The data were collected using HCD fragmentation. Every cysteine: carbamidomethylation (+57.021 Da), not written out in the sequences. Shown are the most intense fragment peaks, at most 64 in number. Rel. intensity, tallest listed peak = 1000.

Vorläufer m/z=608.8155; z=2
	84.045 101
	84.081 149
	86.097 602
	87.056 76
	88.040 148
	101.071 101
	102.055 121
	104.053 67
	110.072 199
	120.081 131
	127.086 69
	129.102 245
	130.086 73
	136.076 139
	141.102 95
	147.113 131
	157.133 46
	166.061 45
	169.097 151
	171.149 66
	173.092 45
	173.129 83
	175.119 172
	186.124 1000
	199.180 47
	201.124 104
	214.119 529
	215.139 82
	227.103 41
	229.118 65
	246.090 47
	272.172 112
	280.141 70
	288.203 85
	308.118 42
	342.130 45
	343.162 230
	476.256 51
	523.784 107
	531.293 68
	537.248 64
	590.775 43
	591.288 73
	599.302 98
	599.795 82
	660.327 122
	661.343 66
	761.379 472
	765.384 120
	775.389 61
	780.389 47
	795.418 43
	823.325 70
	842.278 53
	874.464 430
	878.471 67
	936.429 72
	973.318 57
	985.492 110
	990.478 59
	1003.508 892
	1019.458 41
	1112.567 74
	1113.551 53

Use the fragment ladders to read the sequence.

From precursor m/z 608.8155 and charge 2+, the neutral mass comes to 1215.616 Da.

Here is the y series, read from the C-terminus and starting from water plus a proton (19.018):
y1 175.119: +156.101 = R
y2 288.203: +113.084 = L/I
y4 531.293: +243.090 = a gap consistent with D + Q, or E + N, or G + W
y5 660.327: +129.034 = E
y6 761.379: +101.052 = T
y7 874.464: +113.085 = L/I
y8 1003.508: +129.044 = possibly E
End of the y ladder to MH+: 213.12 = a gap consistent with G + R, or N + V

Beginning at a proton (1.007), read the b ions from the N-terminus:
b2 214.119: +213.112 = a gap consistent with G + R, or N + V
b3 343.162: +129.043 = possibly E

Reading, N- to C-terminus: (213.112 Da)(129.043 Da)LTE(243.090 Da)LR (unresolved stretches are given as masses). Leu and Ile weigh the same, so both are written L.

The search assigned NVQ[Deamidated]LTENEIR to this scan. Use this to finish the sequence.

NV accounts for the 213.112 gap (calc. 213.111).
Q[Deamidated] accounts for the 129.043 gap (calc. 129.043).
NE accounts for the 243.090 gap (calc. 243.086).
The peptide's calculated mass is 1215.610 Da.

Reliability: confident, 99%
Ion assignments:
* 84.045 = immonium E-H2O
* 86.097 = immonium L/I
* 87.056 = a1
* 102.055 = immonium E
* 175.119 = y1
* 186.124 = a2
* 201.124 = int(VQ[Deamidated]-CO)
* 214.119 = b2
* 215.139 = int(LT)
* 229.118 = int(VQ[Deamidated])
* 288.203 = y2
* 343.162 = b3
* 531.293 = y4
* 660.327 = y5
* 761.379 = y6
* 874.464 = y7
* 985.492 = y8-H2O
* 1003.508 = y8